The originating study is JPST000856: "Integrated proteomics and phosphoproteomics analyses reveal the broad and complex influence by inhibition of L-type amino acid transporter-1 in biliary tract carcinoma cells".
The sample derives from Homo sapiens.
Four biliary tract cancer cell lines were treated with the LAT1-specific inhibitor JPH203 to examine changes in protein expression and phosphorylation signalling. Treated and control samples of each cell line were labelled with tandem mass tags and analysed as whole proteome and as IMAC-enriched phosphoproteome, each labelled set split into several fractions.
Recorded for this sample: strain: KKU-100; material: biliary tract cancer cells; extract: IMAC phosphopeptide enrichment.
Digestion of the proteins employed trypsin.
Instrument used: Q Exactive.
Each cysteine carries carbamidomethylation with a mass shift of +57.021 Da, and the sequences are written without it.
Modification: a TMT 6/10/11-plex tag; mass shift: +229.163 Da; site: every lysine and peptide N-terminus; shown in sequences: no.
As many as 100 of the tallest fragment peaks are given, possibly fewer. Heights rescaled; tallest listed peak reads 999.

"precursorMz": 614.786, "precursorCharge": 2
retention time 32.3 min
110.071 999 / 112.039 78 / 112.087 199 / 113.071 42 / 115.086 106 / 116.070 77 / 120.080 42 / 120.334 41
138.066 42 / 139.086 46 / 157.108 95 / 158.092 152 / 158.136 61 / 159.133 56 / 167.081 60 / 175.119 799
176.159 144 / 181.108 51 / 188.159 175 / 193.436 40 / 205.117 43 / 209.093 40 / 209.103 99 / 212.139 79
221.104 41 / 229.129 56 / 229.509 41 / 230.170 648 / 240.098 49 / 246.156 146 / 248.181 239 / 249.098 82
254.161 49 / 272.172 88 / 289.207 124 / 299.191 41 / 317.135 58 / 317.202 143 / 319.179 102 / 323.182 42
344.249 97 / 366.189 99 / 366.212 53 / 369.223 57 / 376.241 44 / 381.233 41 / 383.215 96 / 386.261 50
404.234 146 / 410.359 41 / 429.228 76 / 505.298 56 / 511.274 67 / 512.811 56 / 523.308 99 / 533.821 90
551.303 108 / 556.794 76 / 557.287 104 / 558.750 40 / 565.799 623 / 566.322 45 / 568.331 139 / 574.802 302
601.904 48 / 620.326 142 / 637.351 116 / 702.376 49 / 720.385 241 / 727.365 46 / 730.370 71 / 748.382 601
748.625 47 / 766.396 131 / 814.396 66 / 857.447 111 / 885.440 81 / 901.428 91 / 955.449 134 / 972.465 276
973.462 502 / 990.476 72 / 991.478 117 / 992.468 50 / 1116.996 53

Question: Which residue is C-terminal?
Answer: That is arginine (R).

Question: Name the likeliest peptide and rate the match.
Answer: SSFS[Phospho]QHAR - near certain

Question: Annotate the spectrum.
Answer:
  110.07 imm H
  112.09 imm R-NH3
  120.08 imm F
  157.11 y1-H2O
  158.09 y1-NH3
  175.12 y1
  181.11 int. HA-CO
  209.10 int. HA
  229.13 y2-NH3
  230.17 cleaved tag
  246.16 y2
  289.21 a1
  317.20 b1
  366.19 y3-NH3
  376.24 a2
  383.22 y3
  404.23 b2
  511.27 y4
  523.31 a3
  551.30 b3
  565.80 parent-H3PO4++
  620.33 b4-H3PO4
  727.37 y6-H3PO4
  748.38 b5-H3PO4
  814.40 y7-H3PO4
  885.44 b6-H3PO4